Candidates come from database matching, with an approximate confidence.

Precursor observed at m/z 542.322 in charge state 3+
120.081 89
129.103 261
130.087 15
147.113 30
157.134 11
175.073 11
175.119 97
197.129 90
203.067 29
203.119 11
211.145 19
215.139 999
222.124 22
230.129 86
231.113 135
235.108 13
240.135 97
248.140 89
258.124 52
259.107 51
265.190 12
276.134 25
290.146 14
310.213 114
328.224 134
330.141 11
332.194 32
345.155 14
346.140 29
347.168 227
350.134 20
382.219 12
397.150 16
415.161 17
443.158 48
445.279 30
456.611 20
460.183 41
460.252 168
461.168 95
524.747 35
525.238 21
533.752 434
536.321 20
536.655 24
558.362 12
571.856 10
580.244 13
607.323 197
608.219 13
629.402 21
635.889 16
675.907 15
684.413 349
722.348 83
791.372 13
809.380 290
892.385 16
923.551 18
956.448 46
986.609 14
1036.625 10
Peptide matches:
1. EKPQRPFLAILGGAK | almost certain, 99%
PTMs: none | Molecular formula: C75H125N21O19 | Share of listed intensity explained: 21% | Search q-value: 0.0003 | Protein: Phosphoglycerate kinase (pgk1, Q7ZV29) | Protein positions: 202-216 | Species: Danio rerio | Precursor neutral mass: 1623.944 Da | Cleavage: one end was not made by the enzyme | Order not shown by the fragments: E1-K2, P6-L8, G13-A14
Matched peaks: 684.413 = y13^2, 129.103 = y1-H2O, 240.135 = b2-H2O, 120.081 = imm F, 332.194 = y4, 147.113 = y1, 445.279 = y5, 536.655 = prec-NH3^3, 629.402 = y7, 456.611 = y13^3, 536.321 = prec-H2O^3, 635.889 = y12^2, 130.087 = y1-NH3, 675.907 = b12^2, 986.609 = y10, 558.362 = y6, 571.856 = y11^2

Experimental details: Species: Danio rerio. Conditions of this sample: material: gastrointestinal tract. Digestion of the proteins employed trypsin. Fragment spectra were generated by HCD and measured on Q Exactive HF.